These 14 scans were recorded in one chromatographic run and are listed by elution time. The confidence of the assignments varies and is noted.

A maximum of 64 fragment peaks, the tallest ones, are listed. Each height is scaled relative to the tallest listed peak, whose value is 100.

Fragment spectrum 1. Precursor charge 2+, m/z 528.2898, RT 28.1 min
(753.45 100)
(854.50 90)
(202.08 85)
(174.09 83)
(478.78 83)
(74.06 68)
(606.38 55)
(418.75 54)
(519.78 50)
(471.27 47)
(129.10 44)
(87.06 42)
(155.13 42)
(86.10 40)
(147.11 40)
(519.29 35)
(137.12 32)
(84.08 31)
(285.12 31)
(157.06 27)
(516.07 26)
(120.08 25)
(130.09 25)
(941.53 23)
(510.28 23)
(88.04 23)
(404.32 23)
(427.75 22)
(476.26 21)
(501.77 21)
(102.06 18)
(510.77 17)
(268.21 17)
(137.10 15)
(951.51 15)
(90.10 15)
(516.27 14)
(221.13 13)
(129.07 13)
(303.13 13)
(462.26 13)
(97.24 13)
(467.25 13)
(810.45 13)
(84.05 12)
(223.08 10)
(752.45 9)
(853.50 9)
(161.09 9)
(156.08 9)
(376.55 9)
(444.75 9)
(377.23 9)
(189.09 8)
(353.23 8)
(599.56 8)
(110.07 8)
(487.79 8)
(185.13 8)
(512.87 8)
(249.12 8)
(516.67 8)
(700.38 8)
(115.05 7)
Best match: NSTFSDK(+8.01)LK(+8.01)
Match probability: 99%
Calculated mass: 1054.5630 Da; Cleavages seen: 7 of 8; Protein: transketolase (Tkt, Q9VHN7)
Ions assigned: y1 (155.13) | y2 (268.21) | y3 (404.32) | y5 (606.38) | y6 (753.45) | y6++ (377.23) | y7 (854.50) | y7++ (427.75) | y8 (941.53) | y8++ (471.27) | b2 (202.08) | b3 (303.13) | y1-H2O (137.12) | y7-H2O++ (418.75) | y8-H2O++ (462.26) | b3-H2O (285.12) | a1 (87.06) | a2 (174.09) | prec-H2O++ (519.29) | prec-NH3++ (519.78) | internal-ST-CO (161.09) | internal-ST (189.09) | internal-TF-CO (221.13) | internal-TF (249.12) | imm T (74.06) | imm L/I (86.10) | imm D (88.04) | imm F (120.08)

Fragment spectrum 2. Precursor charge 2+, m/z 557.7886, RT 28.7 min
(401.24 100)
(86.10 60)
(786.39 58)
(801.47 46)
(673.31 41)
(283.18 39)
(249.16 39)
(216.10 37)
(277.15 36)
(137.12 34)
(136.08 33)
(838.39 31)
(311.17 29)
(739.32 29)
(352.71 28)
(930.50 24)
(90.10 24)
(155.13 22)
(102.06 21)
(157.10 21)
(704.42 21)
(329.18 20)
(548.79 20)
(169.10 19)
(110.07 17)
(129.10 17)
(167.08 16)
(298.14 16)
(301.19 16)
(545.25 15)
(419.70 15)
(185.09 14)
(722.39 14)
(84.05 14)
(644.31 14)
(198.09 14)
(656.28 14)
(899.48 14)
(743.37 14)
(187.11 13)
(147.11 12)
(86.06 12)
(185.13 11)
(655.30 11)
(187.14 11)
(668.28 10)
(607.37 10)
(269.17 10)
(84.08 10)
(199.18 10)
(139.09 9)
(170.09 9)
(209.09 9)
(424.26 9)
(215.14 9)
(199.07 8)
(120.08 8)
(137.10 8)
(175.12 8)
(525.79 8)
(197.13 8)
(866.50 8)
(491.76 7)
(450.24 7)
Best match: GGTLIQM(+15.99)ENK(+8.01)
Match probability: 99%
Calculated mass: 1113.5580 Da; Cleavages seen: 6 of 9
Ions assigned: y1 (155.13) | y2 (269.17) | y4 (545.25) | y5 (673.31) | y6 (786.39) | y7 (899.48) | y7++ (450.24) | b3 (216.10) | b4 (329.18) | y1-H2O (137.12) | y5-H2O (655.30) | y5-NH3 (656.28) | y6-CH4SO (722.39) | y8-H2O++ (491.76) | b3-H2O (198.09) | b4-H2O (311.17) | b5-H2O (424.26) | a4 (301.19) | prec-H2O++ (548.79) | imm E-H2O (84.05) | imm L/I (86.10) | imm E (102.06)

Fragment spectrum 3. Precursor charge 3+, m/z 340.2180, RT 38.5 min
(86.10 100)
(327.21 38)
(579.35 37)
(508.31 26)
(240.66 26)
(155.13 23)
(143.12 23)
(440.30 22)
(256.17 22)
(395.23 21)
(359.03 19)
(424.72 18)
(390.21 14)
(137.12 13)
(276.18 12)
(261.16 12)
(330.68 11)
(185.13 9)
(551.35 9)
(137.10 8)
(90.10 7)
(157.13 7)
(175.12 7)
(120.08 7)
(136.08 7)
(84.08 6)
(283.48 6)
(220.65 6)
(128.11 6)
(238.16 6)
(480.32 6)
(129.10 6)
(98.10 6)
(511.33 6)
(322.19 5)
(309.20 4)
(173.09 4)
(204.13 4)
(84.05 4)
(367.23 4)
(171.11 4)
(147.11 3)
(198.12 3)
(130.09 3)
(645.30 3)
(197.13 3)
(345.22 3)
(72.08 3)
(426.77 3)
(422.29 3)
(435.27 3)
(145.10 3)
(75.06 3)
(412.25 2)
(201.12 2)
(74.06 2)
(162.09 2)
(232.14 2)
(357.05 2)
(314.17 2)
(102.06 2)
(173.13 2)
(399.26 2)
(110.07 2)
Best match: LR(+10.01)DIAIATK(+8.01)
Match probability: 99%
Calculated mass: 1017.6301 Da; Cleavages seen: 6 of 8; Protein: ATPase family AAA domain-containing protein 3A homolog (bor, Q9VEX6)
Ions assigned: y1 (155.13) | y2 (256.17) | y3 (327.21) | y4 (440.30) | y4++ (220.65) | y5 (511.33) | b3 (395.23) | b3++ (198.12) | b4 (508.31) | b5 (579.35) | y1-H2O (137.12) | y2-H2O (238.16) | y3-H2O (309.20) | y4-H2O (422.29) | a3 (367.23) | a4 (480.32) | a5 (551.35) | internal-AT-CO (145.10) | internal-IA-CO (157.13) | internal-AT (173.09) | internal-IA (185.13) | imm T (74.06) | imm L/I (86.10)

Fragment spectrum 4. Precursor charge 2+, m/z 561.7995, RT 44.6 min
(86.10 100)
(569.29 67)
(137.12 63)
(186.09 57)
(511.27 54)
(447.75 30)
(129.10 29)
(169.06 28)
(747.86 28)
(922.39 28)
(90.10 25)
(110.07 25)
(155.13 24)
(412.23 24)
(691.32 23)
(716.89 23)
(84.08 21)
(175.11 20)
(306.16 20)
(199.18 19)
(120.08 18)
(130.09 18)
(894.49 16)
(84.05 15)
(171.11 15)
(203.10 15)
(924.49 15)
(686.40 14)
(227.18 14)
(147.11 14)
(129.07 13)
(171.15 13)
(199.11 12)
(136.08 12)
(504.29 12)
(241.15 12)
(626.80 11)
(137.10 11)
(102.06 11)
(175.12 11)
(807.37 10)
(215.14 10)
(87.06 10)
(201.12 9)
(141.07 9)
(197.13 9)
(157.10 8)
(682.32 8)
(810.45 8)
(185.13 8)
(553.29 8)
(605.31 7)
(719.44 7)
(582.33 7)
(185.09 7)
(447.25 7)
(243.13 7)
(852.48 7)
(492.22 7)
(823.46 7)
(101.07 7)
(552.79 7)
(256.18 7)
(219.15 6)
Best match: TPNDINLAEK(+8.01)
Match probability: 80%
Other possibilities: another sequence or form (prob. 20%)
Ions assigned: y1 (155.13) | y5 (582.33) | y7 (810.45) | y8 (924.49) | y9++ (511.27) | b2 (199.11) | y1-H2O (137.12) | a2 (171.11) | prec-H2O++ (552.79) | prec-NH3++ (553.29) | imm E-H2O (84.05) | imm L/I (86.10) | imm N (87.06) | imm E (102.06)

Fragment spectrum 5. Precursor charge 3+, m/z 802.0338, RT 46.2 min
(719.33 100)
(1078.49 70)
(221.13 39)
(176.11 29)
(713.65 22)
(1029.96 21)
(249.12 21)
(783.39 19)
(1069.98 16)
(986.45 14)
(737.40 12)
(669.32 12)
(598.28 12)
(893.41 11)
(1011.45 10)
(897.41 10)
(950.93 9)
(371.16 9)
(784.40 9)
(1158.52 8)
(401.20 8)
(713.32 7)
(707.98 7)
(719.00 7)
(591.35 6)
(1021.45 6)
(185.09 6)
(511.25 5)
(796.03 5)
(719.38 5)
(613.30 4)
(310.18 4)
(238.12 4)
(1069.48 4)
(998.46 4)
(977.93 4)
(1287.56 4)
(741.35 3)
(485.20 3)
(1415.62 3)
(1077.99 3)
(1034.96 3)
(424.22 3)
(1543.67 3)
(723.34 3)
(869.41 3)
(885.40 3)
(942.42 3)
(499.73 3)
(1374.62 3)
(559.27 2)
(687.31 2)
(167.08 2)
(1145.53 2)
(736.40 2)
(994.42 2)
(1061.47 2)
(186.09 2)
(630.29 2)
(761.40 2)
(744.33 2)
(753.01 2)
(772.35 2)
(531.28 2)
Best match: FTPSADNKQQQ(+0.98)FNNNASSNYK
Match probability: 98%
Calculated mass: 2403.0727 Da; Cleavages seen: 17 of 20; Protein: LD07162p (vig, Q9V426)
Ions assigned: y2 (310.18) | y3 (424.22) | y4 (511.25) | y5 (598.28) | y6 (669.32) | y8 (897.41) | y9 (1011.45) | y10 (1158.52) | y11 (1287.56) | y12 (1415.62) | y13 (1543.67) | y13++ (772.35) | y15++ (893.41) | y16++ (950.93) | y17++ (986.45) | y18++ (1029.96) | y19++ (1078.49) | y19+++ (719.33) | y20+++ (753.01) | b2 (249.12) | b10++ (559.27) | y9-NH3 (994.42) | y16-NH3++ (942.42) | y17-NH3++ (977.93) | y18-NH3++ (1021.45) | y19-H2O++ (1069.48) | y19-NH3++ (1069.98) | a2 (221.13) | prec-H2O+++ (796.03) | internal-PS-H2O (167.08) | internal-PS (185.09) | internal-PSAD (371.16) | internal-PSADN (485.20) | internal-PSADNK (613.30)

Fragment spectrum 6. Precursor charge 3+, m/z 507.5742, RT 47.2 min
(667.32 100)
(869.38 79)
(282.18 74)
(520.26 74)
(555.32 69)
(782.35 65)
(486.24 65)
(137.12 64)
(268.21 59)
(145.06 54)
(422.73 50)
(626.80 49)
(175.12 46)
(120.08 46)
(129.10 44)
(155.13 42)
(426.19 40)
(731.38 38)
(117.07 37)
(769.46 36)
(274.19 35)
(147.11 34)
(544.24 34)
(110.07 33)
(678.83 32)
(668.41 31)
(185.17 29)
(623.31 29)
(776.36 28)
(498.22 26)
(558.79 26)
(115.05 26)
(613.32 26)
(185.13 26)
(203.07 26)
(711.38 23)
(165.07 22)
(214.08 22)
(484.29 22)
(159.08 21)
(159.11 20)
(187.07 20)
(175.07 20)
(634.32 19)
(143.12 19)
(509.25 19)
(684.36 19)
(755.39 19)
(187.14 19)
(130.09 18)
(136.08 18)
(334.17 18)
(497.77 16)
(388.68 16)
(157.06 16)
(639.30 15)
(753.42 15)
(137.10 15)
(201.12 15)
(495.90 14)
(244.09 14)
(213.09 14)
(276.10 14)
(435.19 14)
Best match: M(+15.99)QEVLQHQ(+0.98)DFTK
Match probability: 70%
Other possibilities: another sequence or form (prob. 30%)
Ions assigned: y1 (147.11) | y5 (639.30) | y6 (776.36) | y6++ (388.68) | y8++ (509.25) | y9++ (558.79) | y10++ (623.31) | b2 (276.10) | y1-H2O (129.10) | y1-NH3 (130.09) | y11-NH3++ (678.83) | prec-CH4SO+++ (486.24) | imm H (110.07) | imm F (120.08)

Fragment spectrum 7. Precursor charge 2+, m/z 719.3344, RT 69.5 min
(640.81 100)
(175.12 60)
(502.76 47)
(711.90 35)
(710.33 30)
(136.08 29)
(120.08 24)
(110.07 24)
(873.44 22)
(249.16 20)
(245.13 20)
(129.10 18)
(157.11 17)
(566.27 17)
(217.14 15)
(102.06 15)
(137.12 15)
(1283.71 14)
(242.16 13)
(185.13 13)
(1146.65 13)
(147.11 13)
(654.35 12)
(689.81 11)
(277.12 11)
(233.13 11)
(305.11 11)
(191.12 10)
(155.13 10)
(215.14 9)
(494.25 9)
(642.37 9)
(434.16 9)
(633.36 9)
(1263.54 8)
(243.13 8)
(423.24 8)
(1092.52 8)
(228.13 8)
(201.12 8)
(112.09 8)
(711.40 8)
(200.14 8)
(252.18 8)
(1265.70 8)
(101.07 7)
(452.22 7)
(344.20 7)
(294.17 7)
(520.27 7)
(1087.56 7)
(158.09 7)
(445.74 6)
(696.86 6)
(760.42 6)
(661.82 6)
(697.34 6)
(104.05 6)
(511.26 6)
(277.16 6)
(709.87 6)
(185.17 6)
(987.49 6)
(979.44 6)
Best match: (+42.01)-DFENPARPMYR
Match probability: 70%
Other possibilities: another sequence or form (prob. 30%)
Ions assigned: y1 (175.12) | y4 (566.27) | y7++ (445.74) | y8++ (502.76) | y10++ (640.81) | b2 (305.11) | b3 (434.16) | b10 (1263.54) | y1-H2O (157.11) | y1-NH3 (158.09) | y7-NH3 (873.44) | y8-NH3 (987.49) | y8-NH3++ (494.25) | a2 (277.12) | prec-H2O++ (710.33) | imm E (102.06) | imm M (104.05) | imm R-NH3 (112.09) | imm F (120.08) | imm Y (136.08)

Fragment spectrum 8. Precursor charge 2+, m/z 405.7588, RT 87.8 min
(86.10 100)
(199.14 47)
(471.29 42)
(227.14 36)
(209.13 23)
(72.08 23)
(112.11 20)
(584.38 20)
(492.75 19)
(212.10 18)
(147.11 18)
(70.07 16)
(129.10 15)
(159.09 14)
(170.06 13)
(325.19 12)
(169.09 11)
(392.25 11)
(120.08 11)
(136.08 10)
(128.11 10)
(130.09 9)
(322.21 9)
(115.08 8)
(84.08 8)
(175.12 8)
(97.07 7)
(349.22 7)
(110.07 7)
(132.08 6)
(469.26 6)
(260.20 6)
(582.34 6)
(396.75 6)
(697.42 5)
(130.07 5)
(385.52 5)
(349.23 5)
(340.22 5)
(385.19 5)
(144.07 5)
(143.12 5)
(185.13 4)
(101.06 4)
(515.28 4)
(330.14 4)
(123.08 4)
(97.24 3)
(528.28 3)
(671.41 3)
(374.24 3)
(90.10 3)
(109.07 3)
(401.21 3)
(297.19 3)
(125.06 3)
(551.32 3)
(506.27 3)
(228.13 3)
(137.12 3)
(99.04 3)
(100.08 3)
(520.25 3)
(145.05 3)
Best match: (+26.02)-LSLPNIK
Match probability: 70%
Other possibilities: another sequence or form (prob. 30%)
Ions assigned: y1 (147.11) | y2 (260.20) | y3 (374.24) | y4 (471.29) | y5 (584.38) | y6 (671.41) | b2 (227.14) | b3 (340.22) | b5 (551.32) | y1-H2O (129.10) | y1-NH3 (130.09) | b2-H2O (209.13) | b3-H2O (322.21) | a1 (112.11) | a2 (199.14) | prec-H2O++ (396.75) | internal-PN (212.10) | internal-NI (228.13) | internal-LPN (325.19) | imm P (70.07) | imm K-NH3 (84.08) | imm L/I (86.10)

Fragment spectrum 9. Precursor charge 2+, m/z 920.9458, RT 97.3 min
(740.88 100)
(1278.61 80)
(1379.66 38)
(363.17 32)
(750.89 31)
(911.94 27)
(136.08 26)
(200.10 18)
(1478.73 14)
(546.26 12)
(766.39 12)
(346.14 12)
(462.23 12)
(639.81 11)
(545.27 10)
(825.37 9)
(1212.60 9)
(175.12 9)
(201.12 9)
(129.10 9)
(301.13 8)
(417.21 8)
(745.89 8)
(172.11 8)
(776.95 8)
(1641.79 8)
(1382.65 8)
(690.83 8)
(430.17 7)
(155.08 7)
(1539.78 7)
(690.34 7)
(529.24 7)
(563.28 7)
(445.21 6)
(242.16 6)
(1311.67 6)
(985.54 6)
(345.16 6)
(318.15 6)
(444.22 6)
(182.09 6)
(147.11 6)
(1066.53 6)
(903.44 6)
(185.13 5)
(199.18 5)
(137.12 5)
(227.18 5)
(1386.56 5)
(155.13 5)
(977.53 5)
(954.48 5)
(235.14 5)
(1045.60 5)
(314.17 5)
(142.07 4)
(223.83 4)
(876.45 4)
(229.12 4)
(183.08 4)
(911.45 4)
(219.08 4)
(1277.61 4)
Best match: QAYVTPDNSVYFDVSK(+8.01)
Match probability: 99%
Calculated mass: 1839.8770 Da; Cleavages seen: 8 of 15; Protein: Cysteine--tRNA ligase (CysRS-m, Q7K3P0)
Ions assigned: y1 (155.13) | y2 (242.16) | y6 (766.39) | y9 (1066.53) | y11 (1278.61) | y11++ (639.81) | y12 (1379.66) | y12++ (690.34) | y13 (1478.73) | y14 (1641.79) | b2 (200.10) | b3 (363.17) | b4 (462.23) | b5 (563.28) | y1-H2O (137.12) | b2-H2O (182.09) | b2-NH3 (183.08) | b3-H2O (345.16) | b3-NH3 (346.14) | b4-H2O (444.22) | b4-NH3 (445.21) | b5-H2O (545.27) | b5-NH3 (546.26) | a2 (172.11) | prec-H2O++ (911.94) | internal-VT (201.12) | imm Y (136.08) | y12++ iso1 (690.83)

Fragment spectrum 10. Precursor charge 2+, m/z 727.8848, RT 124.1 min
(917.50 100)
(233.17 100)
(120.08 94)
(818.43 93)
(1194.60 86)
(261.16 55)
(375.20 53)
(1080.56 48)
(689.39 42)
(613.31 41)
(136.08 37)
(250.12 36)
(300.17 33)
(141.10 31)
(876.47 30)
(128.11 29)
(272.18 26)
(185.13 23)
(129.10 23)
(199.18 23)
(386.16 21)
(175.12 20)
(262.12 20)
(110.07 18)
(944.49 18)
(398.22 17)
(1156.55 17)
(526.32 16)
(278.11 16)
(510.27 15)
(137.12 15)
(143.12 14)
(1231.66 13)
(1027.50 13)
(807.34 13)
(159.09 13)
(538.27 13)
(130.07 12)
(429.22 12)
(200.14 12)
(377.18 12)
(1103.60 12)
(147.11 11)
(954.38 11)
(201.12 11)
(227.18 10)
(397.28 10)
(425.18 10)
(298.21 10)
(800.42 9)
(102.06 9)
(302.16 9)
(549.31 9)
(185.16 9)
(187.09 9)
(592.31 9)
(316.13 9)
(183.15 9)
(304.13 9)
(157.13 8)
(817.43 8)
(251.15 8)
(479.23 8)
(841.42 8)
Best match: LFNYVEYEVLR(+10.01)
Match probability: 99%
Calculated mass: 1453.7481 Da; Cleavages seen: 9 of 10
Ions assigned: y1 (185.13) | y2 (298.21) | y3 (397.28) | y4 (526.32) | y5 (689.39) | y6 (818.43) | y7 (917.50) | y8 (1080.56) | y9 (1194.60) | b2 (261.16) | b3 (375.20) | b4 (538.27) | y6-H2O (800.42) | a2 (233.17) | a4 (510.27) | internal-NY-CO (250.12) | internal-FN (262.12) | internal-NY (278.11) | internal-NYV (377.18) | internal-FNY (425.18) | imm E (102.06) | imm F (120.08) | imm Y (136.08)

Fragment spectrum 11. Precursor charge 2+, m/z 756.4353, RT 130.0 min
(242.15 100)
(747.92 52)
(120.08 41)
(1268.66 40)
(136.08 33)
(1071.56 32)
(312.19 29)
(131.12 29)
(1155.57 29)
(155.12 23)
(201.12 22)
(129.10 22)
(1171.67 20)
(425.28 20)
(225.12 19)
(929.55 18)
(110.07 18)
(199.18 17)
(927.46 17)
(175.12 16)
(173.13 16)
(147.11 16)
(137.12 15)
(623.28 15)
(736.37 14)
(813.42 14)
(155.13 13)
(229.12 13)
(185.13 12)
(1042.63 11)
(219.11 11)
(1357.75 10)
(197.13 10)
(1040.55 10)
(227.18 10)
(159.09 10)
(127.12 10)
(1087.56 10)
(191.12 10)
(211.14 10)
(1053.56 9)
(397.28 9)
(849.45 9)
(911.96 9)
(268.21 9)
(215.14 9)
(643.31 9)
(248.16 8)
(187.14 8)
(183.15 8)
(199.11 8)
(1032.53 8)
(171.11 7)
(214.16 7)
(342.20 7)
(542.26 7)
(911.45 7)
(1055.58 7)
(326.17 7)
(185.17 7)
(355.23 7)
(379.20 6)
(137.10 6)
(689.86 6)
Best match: (+26.02)-KWELGSDIVLVAR
Match probability: 30%
Other possibilities: another sequence or form (prob. 70%)
Ions assigned: y1 (175.12) | y9 (929.55) | y10 (1042.63) | y11 (1171.67) | y12 (1357.75) | b1 (155.12) | a1 (127.12) | prec-NH3++ (747.92) | imm W (159.09)

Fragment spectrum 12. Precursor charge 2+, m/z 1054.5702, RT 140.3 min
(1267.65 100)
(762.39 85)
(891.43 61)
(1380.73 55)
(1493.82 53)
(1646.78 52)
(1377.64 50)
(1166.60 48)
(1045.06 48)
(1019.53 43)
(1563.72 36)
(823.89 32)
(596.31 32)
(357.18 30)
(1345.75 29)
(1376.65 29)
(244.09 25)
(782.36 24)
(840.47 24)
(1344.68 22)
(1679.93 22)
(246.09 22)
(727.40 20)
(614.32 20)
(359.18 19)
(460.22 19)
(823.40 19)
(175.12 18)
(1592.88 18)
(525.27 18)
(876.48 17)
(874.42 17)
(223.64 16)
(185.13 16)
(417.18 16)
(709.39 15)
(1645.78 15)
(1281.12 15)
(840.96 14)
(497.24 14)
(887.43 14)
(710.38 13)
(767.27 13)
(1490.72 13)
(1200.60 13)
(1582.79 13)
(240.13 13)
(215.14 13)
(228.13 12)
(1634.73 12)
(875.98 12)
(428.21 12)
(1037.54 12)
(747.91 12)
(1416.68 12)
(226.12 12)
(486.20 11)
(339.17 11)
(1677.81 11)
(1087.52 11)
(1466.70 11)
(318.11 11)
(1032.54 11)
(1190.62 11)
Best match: ENIASVLITFKEPFGTQGR via the M+1 peak
Match probability: 99%
Calculated mass: 2106.1110 Da; Cleavages seen: 12 of 18; Protein: Glucose-6-phosphate 1-dehydrogenase (G6pd, P12646)
Ions assigned: y1 (175.12) | y7 (762.39) | y8 (891.43) | y9 (1019.53) | y10 (1166.60) | y11 (1267.65) | y12 (1380.73) | y13 (1493.82) | y14 (1592.88) | y15 (1679.93) | y16++ (875.98) | b2 (244.09) | b3 (357.18) | b4 (428.21) | b6 (614.32) | b7 (727.40) | b12 (1345.75) | b3-H2O (339.17) | b5-H2O (497.24) | b6-H2O (596.31) | b7-H2O (709.39) | b7-NH3 (710.38) | prec-H2O++ (1045.06) | internal-IA (185.13) | internal-IT (215.14) | internal-NI (228.13) | y16++ iso1 (876.48)

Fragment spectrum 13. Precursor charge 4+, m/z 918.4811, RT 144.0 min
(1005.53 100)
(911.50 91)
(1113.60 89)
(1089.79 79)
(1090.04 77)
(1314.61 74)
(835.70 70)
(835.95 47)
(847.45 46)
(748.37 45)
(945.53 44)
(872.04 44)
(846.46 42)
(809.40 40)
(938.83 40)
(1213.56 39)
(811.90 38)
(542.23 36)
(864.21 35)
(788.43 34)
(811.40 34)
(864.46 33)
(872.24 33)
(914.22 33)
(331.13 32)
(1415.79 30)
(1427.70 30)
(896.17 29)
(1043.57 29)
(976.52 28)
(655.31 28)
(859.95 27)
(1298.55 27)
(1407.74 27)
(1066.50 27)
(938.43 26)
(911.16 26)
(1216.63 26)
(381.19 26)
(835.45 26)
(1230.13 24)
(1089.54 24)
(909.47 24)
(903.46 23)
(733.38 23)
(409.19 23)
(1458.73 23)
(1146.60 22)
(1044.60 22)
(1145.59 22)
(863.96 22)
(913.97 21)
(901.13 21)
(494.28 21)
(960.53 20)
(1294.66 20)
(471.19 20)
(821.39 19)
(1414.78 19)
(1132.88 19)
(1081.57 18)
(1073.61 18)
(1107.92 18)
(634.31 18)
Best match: TDNPNLSIIEINDNSIKEEDLEKVVLVEGDSVK via the M+2 peak
Match probability: 90%
Calculated mass: 3667.8680 Da; Cleavages seen: 13 of 32; Protein: RE12073p (Trabd, Q9VG01)
Ions assigned: y6 (634.31) | y7 (733.38) | y8 (846.46) | y9 (945.53) | y10 (1044.60) | y22++ (1230.13) | y24+++ (901.13) | y25++ (1407.74) | y25+++ (938.83) | y26+++ (976.52) | y27+++ (1005.53) | y30+++ (1113.60) | y30++++ (835.45) | y31++++ (863.96) | b3 (331.13) | b5 (542.23) | b6 (655.31) | y30++++ iso1 (835.70) | y30++++ iso2 (835.95) | y31++++ iso1 (864.21) | y31++++ iso2 (864.46)

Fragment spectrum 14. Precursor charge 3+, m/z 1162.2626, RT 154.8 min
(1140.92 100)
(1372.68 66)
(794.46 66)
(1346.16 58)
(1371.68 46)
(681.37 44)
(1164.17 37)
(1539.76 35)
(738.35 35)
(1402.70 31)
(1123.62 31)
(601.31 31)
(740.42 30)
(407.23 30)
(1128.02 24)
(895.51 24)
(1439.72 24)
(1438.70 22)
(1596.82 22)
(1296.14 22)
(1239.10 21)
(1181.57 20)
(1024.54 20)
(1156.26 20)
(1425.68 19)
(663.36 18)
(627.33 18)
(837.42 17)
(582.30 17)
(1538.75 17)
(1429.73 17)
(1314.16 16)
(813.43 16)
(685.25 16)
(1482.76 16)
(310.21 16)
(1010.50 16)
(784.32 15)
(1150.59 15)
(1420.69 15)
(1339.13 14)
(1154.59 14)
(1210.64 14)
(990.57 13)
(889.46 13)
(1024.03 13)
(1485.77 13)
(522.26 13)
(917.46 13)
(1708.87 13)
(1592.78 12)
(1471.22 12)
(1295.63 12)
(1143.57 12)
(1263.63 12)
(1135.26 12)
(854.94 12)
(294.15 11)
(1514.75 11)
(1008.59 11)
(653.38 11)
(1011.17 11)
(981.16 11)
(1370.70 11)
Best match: (+26.02)-IGLFSHITLDSC(+125.05)PGLAGLLFDNERLEDLM(+15.99)K
Match probability: 85%
Other possibilities: another sequence or form (prob. 15%)
Calculated mass: 3483.7418 Da; Cleavages seen: 19 of 29
Ions assigned: y2 (294.15) | y3 (407.23) | y4 (522.26) | y9++ (582.30) | y11 (1425.68) | y12 (1538.75) | y14 (1708.87) | y14++ (854.94) | y18++ (1024.03) | y20++ (1181.57) | y21++ (1239.10) | y22++ (1295.63) | y23++ (1346.16) | y24++ (1402.70) | y25++ (1471.22) | y26++ (1514.75) | b3 (310.21) | b6 (681.37) | b7 (794.46) | b8 (895.51) | b9 (1008.59) | b10 (1123.62) | b11 (1210.64) | b12 (1438.70) | b14 (1592.78) | b17++ (917.46) | b27++ (1539.76) | y22-CH4SO++ (1263.63) | y23-CH4SO++ (1314.16) | y24-CH4SO++ (1370.70) | b6-H2O (663.36) | b9-H2O (990.57) | b12-H2O (1420.69) | a6 (653.38) | prec-CH4SO+++ (1140.92) | prec-H2O+++ (1156.26) | y18++ iso1 (1024.54) | y22++ iso1 (1296.14)

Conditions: The sample analysed here came from Drosophila melanogaster. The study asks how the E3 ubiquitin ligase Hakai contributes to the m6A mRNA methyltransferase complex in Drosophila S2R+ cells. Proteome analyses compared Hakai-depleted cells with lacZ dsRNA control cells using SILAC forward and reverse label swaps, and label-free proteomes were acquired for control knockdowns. Recorded for this sample: strain: S2R+; material: cells; silac mix: Hakai knockdown (heavy) vs lacZ control knockdown (light), forward. Protease: trypsin. The fragmentation method was HCD, and the measurements were made on Q Exactive Plus.